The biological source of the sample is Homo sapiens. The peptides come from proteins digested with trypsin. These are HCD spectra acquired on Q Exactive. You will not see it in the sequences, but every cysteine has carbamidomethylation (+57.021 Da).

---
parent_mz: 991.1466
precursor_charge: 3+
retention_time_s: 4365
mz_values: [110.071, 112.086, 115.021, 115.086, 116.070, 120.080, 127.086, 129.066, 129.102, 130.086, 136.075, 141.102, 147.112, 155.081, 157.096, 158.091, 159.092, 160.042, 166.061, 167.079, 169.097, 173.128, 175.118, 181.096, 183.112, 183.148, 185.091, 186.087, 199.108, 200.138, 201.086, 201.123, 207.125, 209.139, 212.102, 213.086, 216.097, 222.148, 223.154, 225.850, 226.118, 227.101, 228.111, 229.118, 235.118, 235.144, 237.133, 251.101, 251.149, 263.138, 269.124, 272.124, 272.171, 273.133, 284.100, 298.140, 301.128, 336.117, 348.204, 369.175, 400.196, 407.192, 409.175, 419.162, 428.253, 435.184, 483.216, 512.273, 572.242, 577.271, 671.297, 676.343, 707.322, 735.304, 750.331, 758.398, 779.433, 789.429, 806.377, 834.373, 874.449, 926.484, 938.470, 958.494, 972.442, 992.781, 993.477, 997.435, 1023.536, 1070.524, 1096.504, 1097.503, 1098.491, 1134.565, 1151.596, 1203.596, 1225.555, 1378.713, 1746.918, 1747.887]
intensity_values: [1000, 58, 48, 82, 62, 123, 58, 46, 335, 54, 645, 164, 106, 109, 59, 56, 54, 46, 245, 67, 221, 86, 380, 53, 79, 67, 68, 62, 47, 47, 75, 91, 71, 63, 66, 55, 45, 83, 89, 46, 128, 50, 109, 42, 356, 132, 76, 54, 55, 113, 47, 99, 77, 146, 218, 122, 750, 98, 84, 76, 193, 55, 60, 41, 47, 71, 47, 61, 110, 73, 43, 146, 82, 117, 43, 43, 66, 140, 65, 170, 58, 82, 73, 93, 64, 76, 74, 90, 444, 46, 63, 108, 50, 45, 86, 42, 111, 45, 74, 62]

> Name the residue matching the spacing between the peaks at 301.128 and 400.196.
The step is 99.068; valine (V) has residue mass 99.068 and matches it.

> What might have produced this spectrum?
YHVGDYVYVEPAEANLQPHIVCIER
Probability correct: 0.99

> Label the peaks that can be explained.
immonium H at 110.071, immonium R-NH3 at 112.086, int. VG-CO at 129.102, immonium Y at 136.075, int. PA-CO at 141.102, int. VG at 157.096, y1-NH3 at 158.091, int. PA at 169.097, y1 at 175.118, int. AN at 186.087, int. EP-CO at 199.108, int. AE at 201.086, int. VE-CO at 201.123, int. PH-CO at 207.125, int. HV-CO at 209.139, int. HI-CO at 223.154, int. QP at 226.118, int. EP at 227.101, int. VE at 229.118, int. PH at 235.118, int. YV-CO at 235.144, int. HV at 237.133, int. HI at 251.149, int. YV at 263.138, int. VGD at 272.124, a2 at 273.133, int. EPA at 298.140, b2 at 301.128, int. GDY at 336.117, int. PHI at 348.204, int. PAEA at 369.175, b3 at 400.196, int. VGDY at 435.184, int. PAEAN at 483.216, y8++ at 512.273, b5 at 572.242, y4 at 577.271, y5 at 676.343, b6 at 735.304, y6 at 789.429, a7 at 806.377, b7 at 834.373, y7 at 926.484, y16++ at 938.470, b8 at 997.435, y8 at 1023.536, b9 at 1096.504, y9-NH3 at 1134.565, y9 at 1151.596, b10 at 1225.555, y11 at 1378.713

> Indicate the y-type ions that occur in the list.
y1, y4, y5, y6, y7, y8, y9, y11 and y16.

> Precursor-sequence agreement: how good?
The deviation from the calculated m/z of 991.1518 is -5.2 ppm.

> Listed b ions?
b2, b3, b5, b6, b7, b8, b9 and b10.

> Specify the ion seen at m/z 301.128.
m/z 301.128 corresponds to b2, i.e. the first 2 residues (YH), charge 1+.